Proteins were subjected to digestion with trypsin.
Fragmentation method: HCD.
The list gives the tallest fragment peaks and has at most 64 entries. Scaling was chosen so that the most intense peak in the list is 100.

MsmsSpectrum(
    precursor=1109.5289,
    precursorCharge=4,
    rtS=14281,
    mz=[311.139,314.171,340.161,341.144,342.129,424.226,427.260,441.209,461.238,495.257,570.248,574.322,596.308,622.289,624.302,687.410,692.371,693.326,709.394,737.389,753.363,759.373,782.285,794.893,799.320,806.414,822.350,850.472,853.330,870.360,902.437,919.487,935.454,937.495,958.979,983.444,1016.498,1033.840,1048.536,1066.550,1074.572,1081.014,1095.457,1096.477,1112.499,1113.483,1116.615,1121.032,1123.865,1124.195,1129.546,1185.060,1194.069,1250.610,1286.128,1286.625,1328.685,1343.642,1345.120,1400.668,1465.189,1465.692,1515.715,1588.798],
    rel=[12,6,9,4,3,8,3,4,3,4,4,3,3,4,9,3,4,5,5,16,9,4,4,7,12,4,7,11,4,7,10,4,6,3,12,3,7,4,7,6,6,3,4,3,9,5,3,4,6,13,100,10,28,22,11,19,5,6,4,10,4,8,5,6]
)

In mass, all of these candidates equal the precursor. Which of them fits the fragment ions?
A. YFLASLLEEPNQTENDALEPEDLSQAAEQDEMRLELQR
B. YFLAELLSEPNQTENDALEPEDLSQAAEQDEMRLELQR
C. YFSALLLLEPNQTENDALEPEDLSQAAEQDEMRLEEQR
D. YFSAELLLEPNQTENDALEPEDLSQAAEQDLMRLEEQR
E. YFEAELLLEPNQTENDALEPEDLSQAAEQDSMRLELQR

Option B, YFLAELLSEPNQTENDALEPEDLSQAAEQDEMRLELQR.

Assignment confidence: very high
Ions assigned: [(311.139, "b2"), (314.171, "int(LAE)"), (340.161, "int(PNQ)"), (341.144, "int(EPN)"), (342.129, "int(PED)"), (424.226, "b3"), (427.260, "int(LAEL)"), (441.209, "int(PNQT)"), (461.238, "int(FLAE)"), (495.257, "b4"), (596.308, "a5"), (624.302, "b5"), (709.394, "a6"), (737.389, "b6"), (753.363, "y19+++"), (759.373, "y12++"), (794.893, "y13++"), (850.472, "b7"), (902.437, "y15++"), (919.487, "b8-H2O"), (937.495, "b8"), (958.979, "y16++"), (1016.498, "y17++"), (1048.536, "b9-H2O"), (1066.550, "b9"), (1074.572, "y8"), (1081.014, "y18++"), (1121.032, "y19-NH3++"), (1123.865, "y29+++"), (1124.195, "y29+++ 13C"), (1129.546, "y19++"), (1185.060, "y20-H2O++"), (1194.069, "y20++"), (1250.610, "y21++"), (1286.128, "y22++"), (1286.625, "y22++ 13C"), (1343.642, "y23++"), (1400.668, "y24++"), (1465.189, "y25++"), (1465.692, "y25++ 13C"), (1515.715, "y26++"), (1588.798, "y13")]